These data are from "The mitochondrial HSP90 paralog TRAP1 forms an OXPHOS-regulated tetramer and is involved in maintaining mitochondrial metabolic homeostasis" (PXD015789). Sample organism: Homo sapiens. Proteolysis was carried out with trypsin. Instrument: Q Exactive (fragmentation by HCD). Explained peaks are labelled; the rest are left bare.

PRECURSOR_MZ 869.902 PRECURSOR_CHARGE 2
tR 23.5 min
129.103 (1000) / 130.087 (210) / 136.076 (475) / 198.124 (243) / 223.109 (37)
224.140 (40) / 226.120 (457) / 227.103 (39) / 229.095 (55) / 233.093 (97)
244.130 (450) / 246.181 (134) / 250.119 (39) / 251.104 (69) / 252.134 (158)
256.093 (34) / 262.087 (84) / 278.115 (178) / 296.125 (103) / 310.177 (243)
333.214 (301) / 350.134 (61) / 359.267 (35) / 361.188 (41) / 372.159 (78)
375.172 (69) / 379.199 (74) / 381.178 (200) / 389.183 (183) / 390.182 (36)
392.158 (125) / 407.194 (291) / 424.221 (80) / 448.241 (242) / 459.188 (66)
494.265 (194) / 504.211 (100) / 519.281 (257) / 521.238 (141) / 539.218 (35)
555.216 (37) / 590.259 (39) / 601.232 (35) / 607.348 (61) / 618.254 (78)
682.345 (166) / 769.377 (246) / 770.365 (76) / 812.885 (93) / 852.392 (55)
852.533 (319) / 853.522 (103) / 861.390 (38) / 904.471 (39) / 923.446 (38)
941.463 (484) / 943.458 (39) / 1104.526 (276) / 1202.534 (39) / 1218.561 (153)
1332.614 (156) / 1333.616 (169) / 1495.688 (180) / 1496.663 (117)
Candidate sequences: unassigned
Measured neutral mass: 1737.789 Da